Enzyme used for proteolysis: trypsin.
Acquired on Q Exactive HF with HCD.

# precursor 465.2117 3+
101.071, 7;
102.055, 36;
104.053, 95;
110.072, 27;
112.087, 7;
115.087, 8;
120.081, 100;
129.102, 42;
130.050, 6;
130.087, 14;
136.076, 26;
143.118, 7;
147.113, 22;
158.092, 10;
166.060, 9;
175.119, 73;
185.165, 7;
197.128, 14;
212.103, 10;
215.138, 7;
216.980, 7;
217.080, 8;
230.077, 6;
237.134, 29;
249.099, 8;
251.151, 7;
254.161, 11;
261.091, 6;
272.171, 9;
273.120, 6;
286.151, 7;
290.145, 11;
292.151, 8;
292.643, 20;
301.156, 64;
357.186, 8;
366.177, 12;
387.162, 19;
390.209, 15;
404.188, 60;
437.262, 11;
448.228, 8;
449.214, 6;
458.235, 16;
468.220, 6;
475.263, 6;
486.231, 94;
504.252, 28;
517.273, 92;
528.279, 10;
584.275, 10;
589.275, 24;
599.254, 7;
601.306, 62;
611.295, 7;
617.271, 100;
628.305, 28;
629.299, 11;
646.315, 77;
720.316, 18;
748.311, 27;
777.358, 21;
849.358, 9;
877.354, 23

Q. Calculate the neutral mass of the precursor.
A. 1392.613 Da, calculated as (m/z − 1.00728) × 3.

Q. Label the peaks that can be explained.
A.
ion	m/z
y1 +R	175.119
y2 +D	290.145
y3 +N	404.188
y4 +L	517.273
y5 +E	646.315
y6 +M	777.358
b2 +ER	286.151
b3 +A	357.186
b4 +E	486.231
b5 +M	617.271
b6 +M	748.311
b7 +E	877.354
y1-17	158.092
y2-17	273.120
y3-17	387.162
y5-18	628.305
b4-18	468.220
b5-18	599.254
a1	102.055
a4	458.235
a5	589.275
a6	720.316
a7	849.358
internal-ND	230.077
internal-EM	261.091
immonium M	104.053
immonium R-17	112.087

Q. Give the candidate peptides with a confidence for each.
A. ERAEMMELNDR
Estimated confidence: almost certain